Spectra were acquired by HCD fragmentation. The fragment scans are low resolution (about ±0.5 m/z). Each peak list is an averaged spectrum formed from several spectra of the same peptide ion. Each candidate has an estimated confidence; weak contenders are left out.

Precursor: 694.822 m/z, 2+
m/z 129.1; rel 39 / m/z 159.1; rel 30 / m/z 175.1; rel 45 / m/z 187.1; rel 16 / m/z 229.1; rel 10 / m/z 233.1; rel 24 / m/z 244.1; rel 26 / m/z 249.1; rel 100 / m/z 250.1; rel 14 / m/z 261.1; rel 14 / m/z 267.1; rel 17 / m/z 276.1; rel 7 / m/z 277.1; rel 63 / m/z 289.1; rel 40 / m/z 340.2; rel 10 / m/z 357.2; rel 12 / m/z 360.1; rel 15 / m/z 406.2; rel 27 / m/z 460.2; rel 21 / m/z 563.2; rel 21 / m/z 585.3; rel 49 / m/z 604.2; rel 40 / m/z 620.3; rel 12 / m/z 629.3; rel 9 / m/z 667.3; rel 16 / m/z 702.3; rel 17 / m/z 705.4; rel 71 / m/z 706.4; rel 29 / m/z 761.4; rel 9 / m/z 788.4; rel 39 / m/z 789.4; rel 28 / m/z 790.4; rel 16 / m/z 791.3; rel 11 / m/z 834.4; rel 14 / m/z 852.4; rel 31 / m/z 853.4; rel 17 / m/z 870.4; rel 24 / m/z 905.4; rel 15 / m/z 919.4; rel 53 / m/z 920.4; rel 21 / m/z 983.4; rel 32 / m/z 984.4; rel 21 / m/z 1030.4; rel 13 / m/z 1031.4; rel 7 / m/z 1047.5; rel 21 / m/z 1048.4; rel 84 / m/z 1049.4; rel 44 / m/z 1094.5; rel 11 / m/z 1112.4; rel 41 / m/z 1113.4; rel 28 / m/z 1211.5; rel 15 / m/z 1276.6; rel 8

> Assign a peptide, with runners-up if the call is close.
1) IYEMM(ox)TMALGGR 0.95

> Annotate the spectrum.
175.1 = y1+, 289.1 = y3+, 604.2 = y6+, 705.4 = y7+, 852.4 = y8+, 983.4 = y9+, 1112.4 = y10+, 277.1 = b2+, 406.2 = b3+, 834.4 = y8-H2O+, 1094.5 = y10-H2O+, 629.3 = y11-H2O++, 249.1 = a2+, 706.4 = y7+ 13C, 853.4 = y8+ 13C, 984.4 = y9+ 13C, 1113.4 = y10+ 13C